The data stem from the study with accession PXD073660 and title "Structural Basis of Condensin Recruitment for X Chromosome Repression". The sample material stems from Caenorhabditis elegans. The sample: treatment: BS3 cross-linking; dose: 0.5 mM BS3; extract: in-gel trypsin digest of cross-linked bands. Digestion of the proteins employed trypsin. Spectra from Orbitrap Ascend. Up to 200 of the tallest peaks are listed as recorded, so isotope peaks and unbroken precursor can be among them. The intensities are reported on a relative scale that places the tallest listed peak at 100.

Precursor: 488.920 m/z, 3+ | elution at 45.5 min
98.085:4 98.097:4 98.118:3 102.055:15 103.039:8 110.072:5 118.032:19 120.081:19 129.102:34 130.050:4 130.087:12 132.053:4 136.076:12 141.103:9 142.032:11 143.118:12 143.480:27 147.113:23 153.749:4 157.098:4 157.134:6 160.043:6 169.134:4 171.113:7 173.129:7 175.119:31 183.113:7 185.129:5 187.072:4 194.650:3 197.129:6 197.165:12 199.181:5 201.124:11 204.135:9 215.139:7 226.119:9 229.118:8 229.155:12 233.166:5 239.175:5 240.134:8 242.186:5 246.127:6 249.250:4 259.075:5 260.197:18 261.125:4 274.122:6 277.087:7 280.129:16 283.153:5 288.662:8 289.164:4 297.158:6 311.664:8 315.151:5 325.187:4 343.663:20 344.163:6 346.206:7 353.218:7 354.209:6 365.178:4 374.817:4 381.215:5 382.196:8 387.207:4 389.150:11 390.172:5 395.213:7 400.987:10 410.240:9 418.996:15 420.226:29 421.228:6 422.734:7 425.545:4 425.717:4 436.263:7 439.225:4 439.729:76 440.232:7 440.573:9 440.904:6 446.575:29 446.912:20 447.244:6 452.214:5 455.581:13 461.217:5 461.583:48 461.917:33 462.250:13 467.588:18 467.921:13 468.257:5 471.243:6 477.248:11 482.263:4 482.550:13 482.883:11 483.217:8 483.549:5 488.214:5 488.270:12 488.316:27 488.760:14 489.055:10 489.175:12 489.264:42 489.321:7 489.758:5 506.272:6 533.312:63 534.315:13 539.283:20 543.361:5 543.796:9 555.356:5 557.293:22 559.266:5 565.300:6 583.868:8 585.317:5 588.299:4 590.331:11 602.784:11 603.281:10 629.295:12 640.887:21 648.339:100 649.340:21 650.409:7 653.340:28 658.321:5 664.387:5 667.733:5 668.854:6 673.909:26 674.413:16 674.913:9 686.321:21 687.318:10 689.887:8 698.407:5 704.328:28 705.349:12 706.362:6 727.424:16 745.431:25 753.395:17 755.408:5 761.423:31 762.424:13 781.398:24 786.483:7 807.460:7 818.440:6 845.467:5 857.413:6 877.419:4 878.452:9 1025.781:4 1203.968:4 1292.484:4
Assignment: (cam)-EKIEM(ox)LDLC(cam)LK, very low; else EK(cam)IEM(ox)LDLC(cam)LK, very low; else EKIE(cam)M(ox)LDLC(cam)LK, very low; else E(cam)KIEM(ox)LDLC(cam)LK, very low
Ion assignments for the first candidate: 102.06 Imm-E, 129.10 y1-H2O, 130.09 y1-NH3, 147.11 y1, 187.07 b1, 242.19 y2-H2O, 260.20 y2, 297.16 b2-H2O, 343.66 b5-H2O(2+), 344.16 b5-H2O(2+) iso1, 381.22 y6(2+), 387.21 int. LC(cam)L, 389.15 int. DLC(cam), 390.17 int. IEM(ox), 410.24 b3-H2O, 420.23 y3, 421.23 y3 iso1, 467.59 precursor-CH4SO(3+), 467.92 precursor-CH4SO(3+) iso1, 468.26 precursor-CH4SO(3+) iso2, 533.31 y4, 534.32 y4 iso1, 539.28 b4-H2O, 557.29 b4, 648.34 y5, 649.34 y5 iso1, 686.32 b5-H2O, 687.32 b5-H2O iso1, 704.33 b5, 761.42 y6, 762.42 y6 iso1